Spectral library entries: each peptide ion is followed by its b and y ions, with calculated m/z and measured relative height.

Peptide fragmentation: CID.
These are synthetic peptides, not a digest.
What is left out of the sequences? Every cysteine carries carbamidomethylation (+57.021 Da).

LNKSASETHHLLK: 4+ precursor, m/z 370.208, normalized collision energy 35
m/z 147.113 intensité 20 y1
m/z 228.134 intensité 20 b2
m/z 255.674 intensité 70 y4^2
m/z 257.653 intensité 20 b5^2
m/z 322.179 intensité 70 y8^3
m/z 324.203 intensité 20 y5^2
m/z 345.858 intensité 20 y9^3
m/z 374.727 intensité 60 y6^2
m/z 406.879 intensité 10 b11^3
m/z 417.567 intensité 170 y11^3
m/z 439.248 intensité 50 y7^2
m/z 444.574 intensité 50 b12^3
m/z 455.581 intensité 1000 y12^3
m/z 482.764 intensité 190 y8^2
m/z 484.743 intensité 30 b9^2
m/z 510.340 intensité 20 y4
m/z 514.298 intensité 10 b5
m/z 518.283 intensité 40 y9^2
m/z 553.273 intensité 40 b10^2
m/z 561.799 intensité 80 y10^2
m/z 601.330 intensité 20 b6
m/z 609.815 intensité 60 b11^2

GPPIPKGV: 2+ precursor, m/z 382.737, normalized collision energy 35
m/z 155.081 intensité 270 b2
m/z 252.134 intensité 30 b3
m/z 305.700 intensité 90 y6^2
m/z 324.197 intensité 10 b7^2
m/z 354.226 intensité 30 y7^2
m/z 365.218 intensité 190 b4
m/z 400.255 intensité 290 y4
m/z 513.340 intensité 50 y5
m/z 610.392 intensité 1000 y6

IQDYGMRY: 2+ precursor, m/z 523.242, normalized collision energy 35
m/z 182.081 intensité 140 y1
m/z 242.150 intensité 320 b2
m/z 263.626 intensité 10 y4^2
m/z 338.182 intensité 70 y2
m/z 345.157 intensité 40 y5^2
m/z 357.177 intensité 130 b3
m/z 432.705 intensité 220 b7^2
m/z 466.700 intensité 140 y7^2
m/z 469.223 intensité 40 y3
m/z 577.262 intensité 10 b5
m/z 689.308 intensité 180 y5
m/z 708.302 intensité 20 b6
m/z 804.334 intensité 1000 y6
m/z 864.403 intensité 100 b7
m/z 932.393 intensité 60 y7

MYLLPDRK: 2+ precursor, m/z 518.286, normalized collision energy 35
m/z 258.150 intensité 40 y4^2
m/z 295.111 intensité 470 b2
m/z 303.214 intensité 450 y2
m/z 371.235 intensité 150 y6^2
m/z 408.195 intensité 1000 b3
m/z 418.241 intensité 30 y3
m/z 445.234 intensité 30 b7^2
m/z 452.766 intensité 190 y7^2
m/z 521.279 intensité 20 b4
m/z 628.378 intensité 580 y5
m/z 733.359 intensité 80 b6
m/z 741.462 intensité 700 y6
m/z 889.460 intensité 30 b7
m/z 904.525 intensité 70 y7

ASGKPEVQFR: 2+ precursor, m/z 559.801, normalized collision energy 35
m/z 175.119 intensité 20 y1
m/z 322.187 intensité 20 y2
m/z 344.193 intensité 40 b4
m/z 388.208 intensité 30 y6^2
m/z 441.246 intensité 10 b5
m/z 450.246 intensité 30 y3
m/z 452.256 intensité 70 y7^2
m/z 480.767 intensité 80 y8^2
m/z 524.283 intensité 80 y9^2
m/z 549.314 intensité 60 y4
m/z 570.288 intensité 10 b6
m/z 669.357 intensité 20 b7
m/z 678.357 intensité 40 y5
m/z 775.410 intensité 1000 y6
m/z 797.415 intensité 10 b8
m/z 903.505 intensité 20 y7
m/z 944.484 intensité 20 b9
m/z 960.526 intensité 10 y8

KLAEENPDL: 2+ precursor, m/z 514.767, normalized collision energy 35
m/z 242.186 intensité 50 b2
m/z 247.129 intensité 30 y2
m/z 313.223 intensité 100 b3
m/z 343.179 intensité 10 b6^2
m/z 344.182 intensité 720 y3
m/z 391.706 intensité 50 b7^2
m/z 442.266 intensité 160 b4
m/z 449.219 intensité 880 b8^2
m/z 458.225 intensité 340 y4
m/z 571.309 intensité 400 b5
m/z 587.267 intensité 80 y5
m/z 685.352 intensité 1000 b6
m/z 716.310 intensité 90 y6
m/z 782.404 intensité 30 b7
m/z 787.347 intensité 60 y7
m/z 897.431 intensité 730 b8
m/z 900.431 intensité 20 y8

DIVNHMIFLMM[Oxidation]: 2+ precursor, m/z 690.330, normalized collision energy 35
m/z 297.094 intensité 480 y2
m/z 328.187 intensité 10 b3
m/z 410.178 intensité 250 y3
m/z 485.744 intensité 10 b8^2
m/z 542.286 intensité 90 b9^2
m/z 557.246 intensité 720 y4
m/z 576.274 intensité 60 y9^2
m/z 579.289 intensité 20 b5
m/z 607.807 intensité 80 b10^2
m/z 670.330 intensité 50 y5
m/z 710.329 intensité 40 b6
m/z 801.371 intensité 20 y6
m/z 823.413 intensité 960 b7
m/z 938.430 intensité 10 y7
m/z 970.482 intensité 500 b8
m/z 1052.473 intensité 30 y8
m/z 1083.566 intensité 1000 b9
m/z 1151.541 intensité 10 y9
m/z 1214.606 intensité 550 b10

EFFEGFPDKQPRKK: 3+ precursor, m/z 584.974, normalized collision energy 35
m/z 277.118 intensité 170 b2
m/z 328.714 intensité 20 y5^2
m/z 392.761 intensité 290 y6^2
m/z 424.187 intensité 20 b3
m/z 450.275 intensité 20 y7^2
m/z 498.801 intensité 480 y8^2
m/z 528.362 intensité 130 y4
m/z 549.251 intensité 80 b9^2
m/z 553.229 intensité 80 b4
m/z 572.335 intensité 10 y9^2
m/z 600.846 intensité 660 y10^2
m/z 613.280 intensité 20 b10^2
m/z 656.420 intensité 240 y5
m/z 665.367 intensité 610 y11^2
m/z 738.902 intensité 1000 y12^2
m/z 739.857 intensité 220 b12^2
m/z 757.319 intensité 30 b6
m/z 784.515 intensité 50 y6
m/z 803.904 intensité 630 b13^2
m/z 812.436 intensité 120 y13^2
m/z 899.542 intensité 20 y7
m/z 969.399 intensité 20 b8

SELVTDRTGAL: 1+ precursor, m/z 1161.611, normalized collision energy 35
m/z 429.234 intensité 20 b4
m/z 517.309 intensité 660 y5
m/z 632.336 intensité 20 y6
m/z 645.309 intensité 10 b6
m/z 733.384 intensité 20 y7
m/z 801.410 intensité 140 b7
m/z 832.452 intensité 90 y8
m/z 902.458 intensité 40 b8
m/z 945.536 intensité 1000 y9
m/z 959.479 intensité 50 b9
m/z 1030.516 intensité 180 b10
m/z 1074.579 intensité 20 y10

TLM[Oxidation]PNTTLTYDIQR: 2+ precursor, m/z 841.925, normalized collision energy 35
m/z 303.178 intensité 20 y2
m/z 362.174 intensité 80 b3
m/z 416.262 intensité 30 y3
m/z 531.289 intensité 100 y4
m/z 555.793 intensité 10 y9^2
m/z 573.270 intensité 30 b5
m/z 612.815 intensité 20 y10^2
m/z 661.341 intensité 90 y11^2
m/z 674.318 intensité 40 b6
m/z 694.352 intensité 100 y5
m/z 734.859 intensité 1000 y12^2
m/z 775.365 intensité 40 b7
m/z 791.401 intensité 20 y13^2
m/z 795.400 intensité 180 y6
m/z 888.450 intensité 50 b8
m/z 908.484 intensité 70 y7
m/z 989.497 intensité 30 b9
m/z 1009.531 intensité 100 y8
m/z 1110.579 intensité 40 y9
m/z 1152.561 intensité 40 b10
m/z 1224.622 intensité 20 y10
m/z 1267.588 intensité 30 b11
m/z 1321.675 intensité 830 y11
m/z 1380.672 intensité 20 b12
m/z 1468.710 intensité 30 y12
m/z 1508.730 intensité 20 b13

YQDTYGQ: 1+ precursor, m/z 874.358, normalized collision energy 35
m/z 292.129 intensité 90 b2
m/z 367.161 intensité 70 y3
m/z 407.156 intensité 180 b3
m/z 468.209 intensité 80 y4
m/z 508.204 intensité 210 b4
m/z 583.236 intensité 230 y5
m/z 671.267 intensité 1000 b5
m/z 711.294 intensité 60 y6
m/z 728.289 intensité 550 b6

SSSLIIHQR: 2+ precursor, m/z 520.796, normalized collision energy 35
m/z 175.119 intensité 70 y1
m/z 262.103 intensité 40 b3
m/z 277.164 intensité 30 y4^2
m/z 303.178 intensité 200 y2
m/z 333.706 intensité 80 y5^2
m/z 375.187 intensité 160 b4
m/z 390.248 intensité 140 y6^2
m/z 433.764 intensité 410 y7^2
m/z 440.236 intensité 670 y3
m/z 477.280 intensité 90 y8^2
m/z 488.271 intensité 250 b5
m/z 553.320 intensité 1000 y4
m/z 601.356 intensité 50 b6
m/z 666.405 intensité 500 y5
m/z 738.414 intensité 100 b7
m/z 779.489 intensité 90 y6
m/z 866.521 intensité 110 y7

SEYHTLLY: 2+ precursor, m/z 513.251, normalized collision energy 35
m/z 182.081 intensité 370 y1
m/z 217.082 intensité 30 b2
m/z 295.165 intensité 180 y2
m/z 405.213 intensité 10 y6^2
m/z 422.714 intensité 120 b7^2
m/z 618.252 intensité 10 b5
m/z 731.336 intensité 230 b6
m/z 809.419 intensité 90 y6
m/z 844.420 intensité 1000 b7